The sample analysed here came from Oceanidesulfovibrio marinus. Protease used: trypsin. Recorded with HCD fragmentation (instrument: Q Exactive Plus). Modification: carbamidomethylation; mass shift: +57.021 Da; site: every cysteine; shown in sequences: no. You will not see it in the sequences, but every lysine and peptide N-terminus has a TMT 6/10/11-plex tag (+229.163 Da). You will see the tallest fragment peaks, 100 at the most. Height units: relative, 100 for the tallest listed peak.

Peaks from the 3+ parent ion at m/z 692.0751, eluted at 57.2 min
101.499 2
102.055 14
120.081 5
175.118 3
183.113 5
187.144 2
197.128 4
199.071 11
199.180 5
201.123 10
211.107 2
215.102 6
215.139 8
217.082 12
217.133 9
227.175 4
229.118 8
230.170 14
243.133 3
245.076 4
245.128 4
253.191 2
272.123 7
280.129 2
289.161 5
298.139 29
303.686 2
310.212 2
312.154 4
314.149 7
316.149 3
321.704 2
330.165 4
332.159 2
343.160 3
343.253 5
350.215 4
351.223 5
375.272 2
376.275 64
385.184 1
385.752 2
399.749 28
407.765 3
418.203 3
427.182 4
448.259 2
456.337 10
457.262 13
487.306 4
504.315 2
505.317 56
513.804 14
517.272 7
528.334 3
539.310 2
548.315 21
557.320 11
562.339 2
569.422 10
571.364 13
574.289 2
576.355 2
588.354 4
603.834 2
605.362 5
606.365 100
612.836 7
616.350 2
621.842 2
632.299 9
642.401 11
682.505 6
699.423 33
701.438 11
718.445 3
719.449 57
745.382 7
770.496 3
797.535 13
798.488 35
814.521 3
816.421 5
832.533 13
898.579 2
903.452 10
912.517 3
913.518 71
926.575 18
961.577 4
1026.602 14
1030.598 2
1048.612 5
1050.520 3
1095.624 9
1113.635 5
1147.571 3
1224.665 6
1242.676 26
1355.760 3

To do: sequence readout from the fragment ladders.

The precursor is at m/z 692.0751, its charge is 3+, and its neutral mass is 2073.203 Da.

y ladder, read from the C-terminal end, beginning with water plus a proton (19.018):
y1 376.275: +357.257 = K(+229.16)
y2 505.317: +129.042 = E
y3 606.365: +101.048 = T
y4 719.449: +113.084 = L/I
y5 832.533: +113.084 = L/I
y6 961.577: +129.044 = E
y7 1048.612: +87.035 = S
From the end of the y ladder to the whole peptide (MH+): 1025.60 = unidentified residues

b fragments, read from the N-terminus, starting with one proton (1.007):
b1 343.253: +342.246 = L/I with the terminal +229.16
b2 456.337: +113.084 = L/I
b3 571.364: +115.027 = D
b4 642.401: +71.037 = A
b5 699.423: +57.022 = G
b6 798.488: +99.065 = V
b7 913.518: +115.030 = D
b8 1026.602: +113.084 = L/I
b9 1113.635: +87.033 = S
b10 1242.676: +129.041 = E
b11 1355.760: +113.084 = L/I

The peptide assignment is LLDAGVDLSEILTEK, for which the calculated mass is 2073.197 Da. Caveat: nothing in these steps tells L from I.

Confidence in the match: 99%
Matched peaks: 606.365 -> y3 | 913.518 -> b7 | 376.275 -> y1 | 719.449 -> y4 | 505.317 -> y2 | 798.488 -> b6 | 699.423 -> b5 | 298.139 -> internal DLS-H2O | 1242.676 -> b10 | 102.055 -> imm. E | 1026.602 -> b8 | 230.170 -> tag ion | 457.262 -> internal EILT | 571.364 -> b3 | 832.533 -> y5 | 217.082 -> internal SE | 701.438 -> y4-H2O | 642.401 -> b4 | 199.071 -> internal SE-H2O | 201.123 -> internal LS | 456.337 -> b2 | 1095.624 -> b9-H2O | 229.118 -> internal LD | 215.139 -> internal LT | 272.123 -> internal GVD | 215.102 -> internal VD | 1224.665 -> b10-H2O | 199.180 -> internal IL-CO | 183.113 -> internal LS-H2O | 1113.635 -> b9 | 343.253 -> b1 | 1048.612 -> y7 | 351.223 -> y4-H2O^2 | 961.577 -> y6 | 487.306 -> y2-H2O | 330.165 -> internal LSE | 588.354 -> y3-H2O | 312.154 -> internal LSE-H2O | 197.128 -> internal LT-H2O | 227.175 -> internal IL | 407.765 -> y5-H2O^2 | 814.521 -> y5-H2O | 1355.760 -> b11 | 316.149 -> internal DLS | 343.160 -> internal DAGV | 770.496 -> a6 | 243.133 -> internal EI | 187.144 -> internal LT-CO | 303.686 -> y3^2 | 1030.598 -> y7-H2O